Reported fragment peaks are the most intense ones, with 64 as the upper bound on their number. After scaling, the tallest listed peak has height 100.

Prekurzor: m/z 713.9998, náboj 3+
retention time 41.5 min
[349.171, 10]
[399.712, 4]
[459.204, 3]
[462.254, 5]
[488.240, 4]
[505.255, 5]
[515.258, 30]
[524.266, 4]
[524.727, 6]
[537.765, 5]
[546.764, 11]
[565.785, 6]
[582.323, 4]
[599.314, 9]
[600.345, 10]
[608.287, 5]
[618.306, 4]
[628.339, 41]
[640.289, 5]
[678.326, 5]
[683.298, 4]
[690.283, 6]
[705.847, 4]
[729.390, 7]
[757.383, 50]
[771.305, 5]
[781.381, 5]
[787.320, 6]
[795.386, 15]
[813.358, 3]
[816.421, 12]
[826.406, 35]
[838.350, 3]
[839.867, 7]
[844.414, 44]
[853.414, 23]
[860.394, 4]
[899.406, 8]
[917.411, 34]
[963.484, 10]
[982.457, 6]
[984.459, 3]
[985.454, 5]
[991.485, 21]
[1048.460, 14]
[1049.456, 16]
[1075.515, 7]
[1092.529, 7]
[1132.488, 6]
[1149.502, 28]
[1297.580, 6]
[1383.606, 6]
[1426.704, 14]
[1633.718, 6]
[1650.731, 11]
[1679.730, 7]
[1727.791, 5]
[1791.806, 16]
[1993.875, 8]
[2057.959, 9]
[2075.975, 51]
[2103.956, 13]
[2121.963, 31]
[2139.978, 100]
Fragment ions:
| m/z | ion |
|---|---|
| 349.171 | y3 |
| 462.254 | y4 |
| 599.314 | y5 |
| 860.394 | y7 |
| 917.411 | y8 |
| 459.204 | y8(2+) |
| 1048.460 | y9 |
| 524.727 | y9(2+) |
| 1149.502 | y10 |
| 1383.606 | y12 |
| 813.358 | y14(2+) |
| 515.258 | b5 |
| 628.339 | b6 |
| 757.383 | b7 |
| 844.414 | b8 |
| 991.485 | b9 |
| 1092.529 | b10 |
| 546.764 | b10(2+) |
| 839.867 | b15(2+) |
| 1791.806 | b16 |
| 1993.875 | b18 |
| 853.414 | y8-CH4SO |
| 899.406 | y8-H2O |
| 984.459 | y9-CH4SO |
| 1132.488 | y10-NH3 |
| 683.298 | y12-H2O(2+) |
| 826.406 | b8-H2O |
| 1075.515 | b10-NH3 |
| 537.765 | b10-H2O(2+) |
| 600.345 | a6 |
| 729.390 | a7 |
| 816.421 | a8 |
| 963.484 | a9 |
| 2139.978 | precursor |
| 1049.456 | y9+i |
Proposed peptide: RAETGLESFTMGM(ox)NHLSDK
Reliability: 0.99
Formula: C88H142N26O32S2; Monoisotopic mass: 2138.9725 Da; Error: +2.4 ppm; Bonds covered: 12 of 18; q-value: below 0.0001; Order taken from the database: R1-G5, M13-N14, S17-D18

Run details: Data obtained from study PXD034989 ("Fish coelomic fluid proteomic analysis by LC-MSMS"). The digest was prepared with trypsin. Analysis was carried out on timsTOF Pro.